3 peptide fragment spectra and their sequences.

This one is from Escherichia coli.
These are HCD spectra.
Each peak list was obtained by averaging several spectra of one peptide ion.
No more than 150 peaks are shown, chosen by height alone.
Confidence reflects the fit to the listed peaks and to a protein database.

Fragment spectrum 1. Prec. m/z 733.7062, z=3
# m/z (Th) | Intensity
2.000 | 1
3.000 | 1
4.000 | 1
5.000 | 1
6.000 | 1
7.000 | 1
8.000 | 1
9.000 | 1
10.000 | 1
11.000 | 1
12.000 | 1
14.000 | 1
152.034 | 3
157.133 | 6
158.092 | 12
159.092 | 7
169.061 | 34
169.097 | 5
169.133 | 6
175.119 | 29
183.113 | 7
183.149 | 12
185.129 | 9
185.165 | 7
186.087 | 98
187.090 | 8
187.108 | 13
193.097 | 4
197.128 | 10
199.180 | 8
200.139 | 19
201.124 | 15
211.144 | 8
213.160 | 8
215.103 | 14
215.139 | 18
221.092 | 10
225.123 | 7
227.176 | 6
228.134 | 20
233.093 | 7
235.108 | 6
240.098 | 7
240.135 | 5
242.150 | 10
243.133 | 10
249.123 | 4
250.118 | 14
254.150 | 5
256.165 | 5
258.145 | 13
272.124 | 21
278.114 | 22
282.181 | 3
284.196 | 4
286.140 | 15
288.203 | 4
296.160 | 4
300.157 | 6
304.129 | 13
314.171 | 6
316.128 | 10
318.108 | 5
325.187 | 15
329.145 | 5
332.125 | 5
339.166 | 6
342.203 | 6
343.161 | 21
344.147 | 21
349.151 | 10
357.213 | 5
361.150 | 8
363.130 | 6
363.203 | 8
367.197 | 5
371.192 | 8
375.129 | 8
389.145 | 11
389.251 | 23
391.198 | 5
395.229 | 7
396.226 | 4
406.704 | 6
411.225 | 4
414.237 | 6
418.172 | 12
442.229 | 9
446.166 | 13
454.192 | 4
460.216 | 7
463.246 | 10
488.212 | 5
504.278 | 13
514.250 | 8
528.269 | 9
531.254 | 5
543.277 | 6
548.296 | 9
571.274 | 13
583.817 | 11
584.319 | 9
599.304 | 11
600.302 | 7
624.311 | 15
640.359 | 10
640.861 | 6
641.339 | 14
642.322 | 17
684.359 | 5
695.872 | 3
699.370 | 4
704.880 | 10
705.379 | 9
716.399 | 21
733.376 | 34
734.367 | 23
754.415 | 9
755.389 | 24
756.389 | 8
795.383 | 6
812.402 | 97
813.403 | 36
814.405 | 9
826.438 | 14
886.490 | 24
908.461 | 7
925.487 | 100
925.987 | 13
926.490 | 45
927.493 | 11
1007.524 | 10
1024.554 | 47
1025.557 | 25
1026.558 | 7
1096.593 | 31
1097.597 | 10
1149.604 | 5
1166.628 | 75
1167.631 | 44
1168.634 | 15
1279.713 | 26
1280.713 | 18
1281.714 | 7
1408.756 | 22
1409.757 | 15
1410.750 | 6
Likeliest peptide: AN[Deamidated]YGGLDVEIAAVIGNHDTLR
Est. probability: 0.99
Monoisotopic mass: 2198.0968 Da; Organism: Escherichia coli
Peak labels:
int IA-CO: 157.133
y1-NH3: 158.092
b2-H2O: 169.061
y1: 175.119
int IA: 185.129
int VI-CO: 185.165
int DV-CO: 187.108
int YG-CO: 193.097
int TL-H2O: 197.128
int VI: 213.160
int DV: 215.103
int TL: 215.139
int YG: 221.092
int EI-H2O: 225.123
int GGL: 228.134
int AAV: 242.150
int EI: 243.133
int IAA: 256.165
int YGG: 278.114
int AVI: 284.196
int GLD: 286.140
y2: 288.203
int EIA-H2O: 296.160
int EIA: 314.171
b3-H2O: 332.125
int VEI: 342.203
int GGLD: 343.161
int DVE: 344.147
b4-H2O: 389.145
y3: 389.251
int YGGL: 391.198
y7++: 406.704
b5-H2O: 446.166
y8++: 463.246
y4: 504.278
y10++: 548.296
y11++: 583.817
y11++ 13C: 584.319
y5-NH3: 624.311
y12++: 640.359
y12++ 13C: 640.861
y5: 641.339
y13-H2O++: 695.872
y13++: 704.880
y13++ 13C: 705.379
y14++: 754.415
y7: 812.402
y7 13C: 813.403
y7 13C2: 814.405
y8-NH3: 908.461
y8: 925.487
y8 13C: 926.490
y8 13C2: 927.493
y9-NH3: 1007.524
y9: 1024.554
y9 13C: 1025.557
y9 13C2: 1026.558
y11-NH3: 1149.604
y11: 1166.628
y11 13C: 1167.631
y11 13C2: 1168.634
y12: 1279.713
y12 13C: 1280.713
y12 13C2: 1281.714
y13: 1408.756
y13 13C: 1409.757
y13 13C2: 1410.750

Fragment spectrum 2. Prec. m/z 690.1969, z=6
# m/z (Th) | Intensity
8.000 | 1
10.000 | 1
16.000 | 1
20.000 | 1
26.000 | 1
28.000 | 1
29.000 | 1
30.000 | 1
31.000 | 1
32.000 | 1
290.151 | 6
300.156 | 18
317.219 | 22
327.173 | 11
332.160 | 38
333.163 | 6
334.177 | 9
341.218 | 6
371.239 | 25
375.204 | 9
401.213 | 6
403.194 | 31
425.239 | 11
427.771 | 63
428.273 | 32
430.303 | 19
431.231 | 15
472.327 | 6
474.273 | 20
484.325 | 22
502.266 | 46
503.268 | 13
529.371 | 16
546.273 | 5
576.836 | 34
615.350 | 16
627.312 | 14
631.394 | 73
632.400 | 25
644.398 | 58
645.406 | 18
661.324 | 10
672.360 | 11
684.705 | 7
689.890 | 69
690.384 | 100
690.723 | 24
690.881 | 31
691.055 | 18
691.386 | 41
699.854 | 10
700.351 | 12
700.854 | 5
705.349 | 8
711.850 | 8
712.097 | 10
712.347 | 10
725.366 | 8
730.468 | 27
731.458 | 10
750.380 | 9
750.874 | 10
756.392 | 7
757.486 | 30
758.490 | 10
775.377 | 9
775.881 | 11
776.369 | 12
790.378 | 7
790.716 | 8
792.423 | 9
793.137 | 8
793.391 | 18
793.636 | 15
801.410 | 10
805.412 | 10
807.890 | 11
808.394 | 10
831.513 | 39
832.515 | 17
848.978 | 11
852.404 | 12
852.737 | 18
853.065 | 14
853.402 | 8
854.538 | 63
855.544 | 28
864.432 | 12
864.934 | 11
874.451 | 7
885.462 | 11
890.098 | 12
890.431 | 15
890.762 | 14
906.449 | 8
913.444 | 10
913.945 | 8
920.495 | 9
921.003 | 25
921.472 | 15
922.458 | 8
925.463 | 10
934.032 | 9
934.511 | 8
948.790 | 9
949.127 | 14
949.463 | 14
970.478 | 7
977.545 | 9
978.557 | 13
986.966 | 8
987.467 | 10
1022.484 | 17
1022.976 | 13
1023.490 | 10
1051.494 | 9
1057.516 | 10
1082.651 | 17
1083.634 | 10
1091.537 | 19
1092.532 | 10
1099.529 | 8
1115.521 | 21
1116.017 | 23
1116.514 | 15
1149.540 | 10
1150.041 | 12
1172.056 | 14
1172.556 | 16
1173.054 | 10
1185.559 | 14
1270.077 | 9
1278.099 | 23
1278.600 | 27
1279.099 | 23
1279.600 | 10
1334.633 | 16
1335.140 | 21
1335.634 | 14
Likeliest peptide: APYAVIGEATEELHLSLHDRHFDNQPIDLPLDVLLGK
Est. probability: 0.90
Monoisotopic mass: 4135.1378 Da; Organism: Escherichia coli
Peak labels:
int IGE: 300.156
y3: 317.219
b3: 332.160
b3 13C: 333.163
int YAV: 334.177
int AVIG: 341.218
a4: 375.204
b4: 403.194
int PLDV: 425.239
y8++: 427.771
y8++ 13C: 428.273
y4: 430.303
int PYAV: 431.231
a5: 474.273
b5: 502.266
b5 13C: 503.268
y5: 529.371
b6: 615.350
y6: 644.398
y6 13C: 645.406
y7: 757.486
y7 13C: 758.490
b8: 801.410
y8: 854.538
y8 13C: 855.544
b25+++: 948.790
b25+++ 13C: 949.127
b25+++ 13C2: 949.463
y10: 1082.651

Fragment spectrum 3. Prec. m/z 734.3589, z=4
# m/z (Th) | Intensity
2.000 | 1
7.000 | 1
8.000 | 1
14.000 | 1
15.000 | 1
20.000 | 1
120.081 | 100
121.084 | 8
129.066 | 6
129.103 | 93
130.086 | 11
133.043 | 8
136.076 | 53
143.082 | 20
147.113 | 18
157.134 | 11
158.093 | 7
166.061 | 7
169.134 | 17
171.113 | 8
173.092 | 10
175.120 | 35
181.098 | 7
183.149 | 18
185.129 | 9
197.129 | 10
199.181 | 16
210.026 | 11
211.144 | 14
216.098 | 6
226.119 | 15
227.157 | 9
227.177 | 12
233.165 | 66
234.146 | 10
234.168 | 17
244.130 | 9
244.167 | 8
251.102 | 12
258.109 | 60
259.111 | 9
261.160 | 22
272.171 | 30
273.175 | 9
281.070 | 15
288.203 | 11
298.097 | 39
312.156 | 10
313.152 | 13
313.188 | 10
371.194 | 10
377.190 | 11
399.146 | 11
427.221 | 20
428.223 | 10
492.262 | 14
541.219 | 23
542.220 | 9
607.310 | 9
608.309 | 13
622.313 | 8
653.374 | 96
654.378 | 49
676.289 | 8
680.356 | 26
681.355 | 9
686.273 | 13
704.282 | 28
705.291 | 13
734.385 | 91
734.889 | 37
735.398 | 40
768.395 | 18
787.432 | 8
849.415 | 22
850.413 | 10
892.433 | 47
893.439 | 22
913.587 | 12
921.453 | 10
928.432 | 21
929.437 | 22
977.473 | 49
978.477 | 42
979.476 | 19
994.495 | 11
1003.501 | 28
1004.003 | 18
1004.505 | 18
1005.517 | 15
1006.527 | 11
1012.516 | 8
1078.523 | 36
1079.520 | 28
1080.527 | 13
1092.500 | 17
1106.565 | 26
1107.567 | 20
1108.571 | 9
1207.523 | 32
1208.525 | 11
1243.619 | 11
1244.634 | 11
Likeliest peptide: C[Carbamidomethyl]HTAAYPKPVDVNTHHTLPDFIMNR
Est. probability: 0.90
Monoisotopic mass: 2933.4065 Da; Organism: Escherichia coli
Peak labels:
F immonium: 120.081
F immonium 13C: 121.084
a1: 133.043
Y immonium: 136.076
y1-NH3: 158.093
y1: 175.120
int TAA-H2O: 226.119
int TAA: 244.130
b2: 298.097
int PVD: 312.156
b3: 399.146
int TLPD: 427.221
int TLPD 13C: 428.223
b5: 541.219
b5 13C: 542.220
y10++: 622.313
a6: 676.289
y5: 680.356
y5 13C: 681.355
b6-H2O: 686.273
b6: 704.282
b6 13C: 705.291
y7: 892.433
y7 13C: 893.439
b8: 929.437
y17-H2O++: 994.495
y17++: 1003.501
y17++ 13C: 1004.003
y17++ 13C2: 1004.505
y9: 1106.565
y9 13C: 1107.567
y9 13C2: 1108.571
y10: 1243.619
y10 13C: 1244.634